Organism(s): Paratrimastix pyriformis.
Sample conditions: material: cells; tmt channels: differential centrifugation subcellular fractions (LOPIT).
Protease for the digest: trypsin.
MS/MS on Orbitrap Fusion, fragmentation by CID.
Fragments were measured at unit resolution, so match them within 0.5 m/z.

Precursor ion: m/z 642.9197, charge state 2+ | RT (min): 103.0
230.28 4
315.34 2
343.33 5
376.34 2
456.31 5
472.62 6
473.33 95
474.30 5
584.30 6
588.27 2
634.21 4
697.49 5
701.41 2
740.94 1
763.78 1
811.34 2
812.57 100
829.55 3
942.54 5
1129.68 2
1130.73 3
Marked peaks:
a1: 315.34
b1: 343.33
y1: 376.34
y2: 473.33
y2 M+1: 474.30
b3: 584.30
y3: 588.27
b4: 697.49
y4: 701.41
b5: 812.57
y5: 829.55
y6: 942.54
Sequence: (tmt)-LLQLDPK(tmt) (prob. 99%)
PTMs: a TMT 6/10/11-plex tag on the N-terminus and a TMT 6/10/11-plex tag on K7
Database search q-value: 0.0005
From protein: Apoptosis inhibitory 5 (PAPYR_4400, A0ABQ8UMG6)
Position in protein: 145-151
Protein's organism: Paratrimastix pyriformis
Order not fixed by the main ion series: none